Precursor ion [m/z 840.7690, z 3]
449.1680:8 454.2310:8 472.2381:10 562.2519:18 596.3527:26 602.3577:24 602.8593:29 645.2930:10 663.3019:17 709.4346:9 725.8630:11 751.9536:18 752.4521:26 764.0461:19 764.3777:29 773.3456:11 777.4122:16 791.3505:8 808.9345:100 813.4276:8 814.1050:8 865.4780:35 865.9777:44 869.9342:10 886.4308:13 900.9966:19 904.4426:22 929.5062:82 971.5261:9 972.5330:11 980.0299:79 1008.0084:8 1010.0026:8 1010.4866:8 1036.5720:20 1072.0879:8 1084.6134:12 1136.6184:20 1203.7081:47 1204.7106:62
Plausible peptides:
* TM[+15.9949]EALTGALPEPVAIDASLSSFRK - 0.90
Modified residues: oxidation on M2
Elemental formula: C110H182N28O37S
Theoretical neutral mass: 2519.2941 Da
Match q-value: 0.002
Observed mass: 2519.285 Da
Fragment annotation:
808.93 y15^2
929.51 y18^2
980.03 y19^2
865.98 y16^2 13C
865.48 y16^2
904.44 b9
1036.57 y20^2
1136.62 y22^2
901.00 y17^2
562.25 b5
663.30 b6
886.43 b9-18
773.35 b8-18
645.29 b6-18
1072.09 y21^2
449.17 b4

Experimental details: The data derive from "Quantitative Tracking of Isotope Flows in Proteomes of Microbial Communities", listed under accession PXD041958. Sample details: organism: acid mine drainage microbial community; material: biofilm; time: time point 0; setting: laboratory bioreactor, 40 °C, aerobic. Digestion protease: trypsin. Instrument and fragmentation method: LTQ Orbitrap Velos, CID.